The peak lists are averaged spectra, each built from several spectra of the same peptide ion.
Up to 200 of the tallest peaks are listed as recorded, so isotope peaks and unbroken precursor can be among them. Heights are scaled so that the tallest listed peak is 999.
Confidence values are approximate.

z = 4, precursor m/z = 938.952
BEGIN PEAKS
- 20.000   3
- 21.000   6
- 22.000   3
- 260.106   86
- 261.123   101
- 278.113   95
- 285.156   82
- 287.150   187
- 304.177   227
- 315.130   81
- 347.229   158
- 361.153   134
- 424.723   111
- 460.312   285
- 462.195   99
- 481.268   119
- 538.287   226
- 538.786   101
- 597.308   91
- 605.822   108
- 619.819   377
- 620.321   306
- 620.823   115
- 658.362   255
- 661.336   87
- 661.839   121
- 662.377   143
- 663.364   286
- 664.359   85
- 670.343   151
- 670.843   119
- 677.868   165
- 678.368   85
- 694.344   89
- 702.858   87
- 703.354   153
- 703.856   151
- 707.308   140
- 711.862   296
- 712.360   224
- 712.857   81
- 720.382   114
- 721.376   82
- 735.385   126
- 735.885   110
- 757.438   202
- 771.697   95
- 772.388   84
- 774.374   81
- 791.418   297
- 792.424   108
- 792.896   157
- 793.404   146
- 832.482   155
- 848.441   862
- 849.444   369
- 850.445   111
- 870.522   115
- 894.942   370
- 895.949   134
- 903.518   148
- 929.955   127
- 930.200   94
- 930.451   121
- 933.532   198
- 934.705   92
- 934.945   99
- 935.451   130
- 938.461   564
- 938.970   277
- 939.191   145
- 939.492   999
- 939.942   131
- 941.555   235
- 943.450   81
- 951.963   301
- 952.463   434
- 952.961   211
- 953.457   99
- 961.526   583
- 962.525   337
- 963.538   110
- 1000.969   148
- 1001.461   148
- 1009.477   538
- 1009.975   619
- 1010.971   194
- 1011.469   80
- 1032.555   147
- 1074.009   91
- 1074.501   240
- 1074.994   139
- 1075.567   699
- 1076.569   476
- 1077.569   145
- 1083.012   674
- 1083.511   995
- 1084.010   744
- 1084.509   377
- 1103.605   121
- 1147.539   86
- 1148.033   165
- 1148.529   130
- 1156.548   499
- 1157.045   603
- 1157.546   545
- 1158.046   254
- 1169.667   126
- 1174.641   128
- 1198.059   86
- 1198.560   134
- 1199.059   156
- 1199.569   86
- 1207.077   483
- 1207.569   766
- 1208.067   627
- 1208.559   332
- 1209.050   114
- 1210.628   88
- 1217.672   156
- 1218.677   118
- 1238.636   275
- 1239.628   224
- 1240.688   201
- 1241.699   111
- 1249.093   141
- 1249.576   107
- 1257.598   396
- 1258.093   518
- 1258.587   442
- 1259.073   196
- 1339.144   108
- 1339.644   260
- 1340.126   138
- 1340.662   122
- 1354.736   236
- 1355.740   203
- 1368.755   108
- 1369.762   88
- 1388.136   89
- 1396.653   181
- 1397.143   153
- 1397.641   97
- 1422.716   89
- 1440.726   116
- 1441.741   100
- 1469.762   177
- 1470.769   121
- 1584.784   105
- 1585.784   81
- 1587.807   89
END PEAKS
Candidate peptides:
* FRPYVGAGINYTTFFDN[Deamidated]GFN[Deamidated]DHGKEAGLSDLSLK, 0.99
Modifications: deamidation on N17 and deamidation on N20 | Elemental formula: C171H246N42O54 | Calculated monoisotopic mass: 3751.7795 Da | Explained intensity: 54% | Bond coverage: 23 of 33 | Protein's organism: Escherichia coli
Peaks accounted for: y20 2+ at 1083.51; b8 at 848.44; y20 2+ isotope at 1084.01; b10 at 1075.57; b9 at 961.53; b10 isotope at 1076.57; y18 2+ at 952.46; b11 2+ at 619.82; y20 2+ 2nd isotope at 1084.51; y17 2+ at 894.94; b8 isotope at 849.44; b9 isotope at 962.53; b11 2+ isotope at 620.32; b7 at 791.42; b13-H2O 2+ at 711.86; b5 at 663.36; y4 at 460.31; b11 at 1238.64; y20-H2O 2+ at 1074.50; y13 at 1354.74; b2 at 304.18; b10 2+ at 538.29; b11 isotope at 1239.63; b13-H2O 2+ isotope at 712.36; y18 2+ isotope at 952.96; y13 isotope at 1355.74; y7-H2O at 757.44; a9 at 933.53; b2-NH3 at 287.15; y25 2+ at 1396.65; y14 at 1469.76; y21-H2O 2+ at 1148.03; y13 2+ at 677.87; y3 at 347.23; y15 2+ at 792.90; y12 at 1217.67; y8 at 832.48; b6-NH3 at 703.35; y25 2+ isotope at 1397.14; b12 2+ at 670.34; y9 at 903.52; y19-H2O 2+ isotope at 1001.46; y19-H2O 2+ at 1000.97; y10 at 1032.56; y15 2+ isotope at 793.40; b10 2nd isotope at 1077.57; y6 at 662.38; y23-H2O 2+ at 1249.09; y20-H2O 2+ isotope at 1074.99; y21-H2O 2+ isotope at 1148.53; y14 2+ at 735.39; y14 isotope at 1470.77; b12-H2O 2+ isotope at 661.84; b12 2+ isotope at 670.84; b9 2+ at 481.27; y12 isotope at 1218.68; b13 at 1440.73; b11 2+ 2nd isotope at 620.82; b6 at 720.38; b8 2nd isotope at 850.45; b8 2+ at 424.72; y14 2+ isotope at 735.89; b9 2nd isotope at 963.54; b7 isotope at 792.42; y23-NH3 2+ at 1249.58; y15 at 1584.78; int PY at 261.12; b10 2+ isotope at 538.79; b13 isotope at 1441.74; precursor-NH3 4+ isotope at 934.95; y18 2+ 2nd isotope at 953.46; y25 2+ 2nd isotope at 1397.64; int NY at 278.11; y21 3+ at 771.70; precursor-NH3 4+ at 934.71; y25-NH3 2+ at 1388.14; b13-H2O at 1422.72; b14 at 1587.81; a11 at 1210.63; b12-H2O 2+ at 661.34; y13 2+ isotope at 678.37; b5 isotope at 664.36; int GIN at 285.16; b6 isotope at 721.38; y18-H2O 2+ at 943.45; y15 isotope at 1585.78; b13-H2O 2+ 2nd isotope at 712.86

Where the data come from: Sample source (organism): Escherichia coli. Fragmentation = HCD.